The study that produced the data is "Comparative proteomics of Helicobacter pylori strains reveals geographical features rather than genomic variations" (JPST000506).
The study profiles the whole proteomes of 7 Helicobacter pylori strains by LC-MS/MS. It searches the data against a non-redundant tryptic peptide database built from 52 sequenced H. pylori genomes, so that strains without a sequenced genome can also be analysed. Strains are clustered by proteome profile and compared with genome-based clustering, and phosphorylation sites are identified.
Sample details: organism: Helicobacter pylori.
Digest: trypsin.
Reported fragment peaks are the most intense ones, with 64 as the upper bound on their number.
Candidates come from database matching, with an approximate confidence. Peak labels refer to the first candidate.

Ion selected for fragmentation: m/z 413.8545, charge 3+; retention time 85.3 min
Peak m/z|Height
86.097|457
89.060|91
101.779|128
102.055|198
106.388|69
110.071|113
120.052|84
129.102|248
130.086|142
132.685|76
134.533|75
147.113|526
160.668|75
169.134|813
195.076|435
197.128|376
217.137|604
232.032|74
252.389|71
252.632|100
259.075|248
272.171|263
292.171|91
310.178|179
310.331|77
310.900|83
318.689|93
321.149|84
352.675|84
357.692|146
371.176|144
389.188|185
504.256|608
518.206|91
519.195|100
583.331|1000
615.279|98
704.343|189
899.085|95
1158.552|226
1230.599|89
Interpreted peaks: 86.097 -> immonium L/I, 102.055 -> immonium E, 110.071 -> immonium H, 129.102 -> y1-H2O, 130.086 -> y1-NH3, 147.113 -> y1, 252.632 -> y4²⁺, 259.075 -> b2-NH3, 310.178 -> y2, 352.675 -> y6²⁺, 371.176 -> b3-H2O, 389.188 -> b3, 504.256 -> y4, 518.206 -> b4-H2O, 519.195 -> b4-NH3, 615.279 -> y5-H2O, 704.343 -> y6
Peptide candidates:
  QM[Oxidation]LM[Oxidation]AEGHYK (prob. 0.99)
PTMs: oxidation on M2 and oxidation on M4; Calculated monoisotopic mass: 1238.5424 Da; Intensity explained: 42%; Bond coverage: 5 of 9; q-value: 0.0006